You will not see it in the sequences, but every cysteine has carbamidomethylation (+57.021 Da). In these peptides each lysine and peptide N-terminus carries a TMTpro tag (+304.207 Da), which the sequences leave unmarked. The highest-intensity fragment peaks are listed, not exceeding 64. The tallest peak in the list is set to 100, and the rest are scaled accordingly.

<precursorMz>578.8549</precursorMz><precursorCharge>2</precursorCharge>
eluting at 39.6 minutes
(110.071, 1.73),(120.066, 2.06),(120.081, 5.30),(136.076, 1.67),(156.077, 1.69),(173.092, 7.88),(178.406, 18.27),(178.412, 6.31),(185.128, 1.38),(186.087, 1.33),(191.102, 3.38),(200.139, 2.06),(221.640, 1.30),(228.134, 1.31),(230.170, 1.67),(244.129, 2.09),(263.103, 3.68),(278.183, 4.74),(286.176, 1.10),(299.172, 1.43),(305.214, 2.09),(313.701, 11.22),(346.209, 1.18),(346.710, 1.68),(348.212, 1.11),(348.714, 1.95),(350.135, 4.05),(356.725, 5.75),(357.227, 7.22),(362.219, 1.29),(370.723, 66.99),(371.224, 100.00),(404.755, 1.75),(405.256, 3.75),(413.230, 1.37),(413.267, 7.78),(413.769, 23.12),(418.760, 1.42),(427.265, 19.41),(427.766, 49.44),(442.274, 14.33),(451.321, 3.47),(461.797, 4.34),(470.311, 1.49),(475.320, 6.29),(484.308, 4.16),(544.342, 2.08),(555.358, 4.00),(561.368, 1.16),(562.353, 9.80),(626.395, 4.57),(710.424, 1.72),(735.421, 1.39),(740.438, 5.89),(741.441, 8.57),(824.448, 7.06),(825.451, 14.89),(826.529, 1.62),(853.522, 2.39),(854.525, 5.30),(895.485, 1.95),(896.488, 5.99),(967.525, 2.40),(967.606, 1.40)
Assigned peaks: 120.07 = y(1) +T | 191.10 = y(2) +A | 442.27 = b(1) +H | 555.36 = b(2) +I | 626.40 = b(3) +A | 740.44 = b(4) +N | 370.72 = b(4)++ | 853.52 = b(5) +L | 427.27 = b(5)++ | 173.09 = y(2)-H2O | 286.18 = y(3)-H2O | 299.17 = int IAN | 110.07 = Imm-H | 305.21 = tag ion
Assignment: HIANLLAT [near certain]
Elemental formula: C46[13C]7H90N12[15N]2O14
Monoisotopic mass: 1155.6936 Da
Error: +1.4 ppm
Share of listed intensity explained: 27%
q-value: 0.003
From protein: NAD-capped RNA hydrolase NUDT12 (NUDT12, Q9BQG2)
Residues: 93-100
Precursor neutral mass: 1155.695 Da
Order not fixed by the main ion series: none

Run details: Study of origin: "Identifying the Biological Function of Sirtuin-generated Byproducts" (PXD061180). The sample was obtained from Homo sapiens. Recorded for this sample: strain: HCT116; material: cell lysate; extract: soluble fraction after 48-58 °C heat gradient; multiplexed treatments: water control, O-acetyl-ADP-ribose, ADP-ribose, nicotinamide, NAD, AMP (1 mM each). The digesting enzyme was trypsin. The instrument in this experiment was Orbitrap Fusion Lumos; ions were fragmented by HCD.